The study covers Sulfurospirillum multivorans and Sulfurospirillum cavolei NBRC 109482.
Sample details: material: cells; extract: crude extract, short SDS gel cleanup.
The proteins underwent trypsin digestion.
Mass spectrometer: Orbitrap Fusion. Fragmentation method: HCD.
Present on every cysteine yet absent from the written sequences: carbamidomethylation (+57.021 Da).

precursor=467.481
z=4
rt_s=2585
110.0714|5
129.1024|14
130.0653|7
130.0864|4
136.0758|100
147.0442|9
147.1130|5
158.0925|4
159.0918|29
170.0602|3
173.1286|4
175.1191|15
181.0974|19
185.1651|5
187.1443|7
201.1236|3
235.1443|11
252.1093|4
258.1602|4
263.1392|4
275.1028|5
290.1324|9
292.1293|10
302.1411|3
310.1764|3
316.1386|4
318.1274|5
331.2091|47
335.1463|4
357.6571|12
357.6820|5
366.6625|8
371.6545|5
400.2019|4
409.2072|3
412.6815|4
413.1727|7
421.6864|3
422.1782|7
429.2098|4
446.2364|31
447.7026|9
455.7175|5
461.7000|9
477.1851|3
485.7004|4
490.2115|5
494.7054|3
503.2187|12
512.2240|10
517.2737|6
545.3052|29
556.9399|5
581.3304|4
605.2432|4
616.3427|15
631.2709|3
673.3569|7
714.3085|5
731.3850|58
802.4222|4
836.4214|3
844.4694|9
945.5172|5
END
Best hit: YQGGHNAGHTIWVDGVR (99%)
Modified residues: none
Theoretical neutral mass: 1865.8921 Da
Share of listed intensity explained: 60%
Cleavages seen: 8 of 16
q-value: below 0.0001
Ion assignments: imm(H) at 110.0714, imm(Y) at 136.0758, y1-NH3 at 158.0925, imm(W) at 159.0918, y1 at 175.1191, int(HN) at 252.1093, b2-NH3 at 275.1028, b2 at 292.1293, y3 at 331.2091, y6-NH3(2+) at 357.6820, y4-NH3 at 429.2098, y4 at 446.2364, b9(2+) at 461.7000, b10-H2O(2+) at 503.2187, b10(2+) at 512.2240, y5 at 545.3052, y6 at 731.3850, y7 at 844.4694, y8 at 945.5172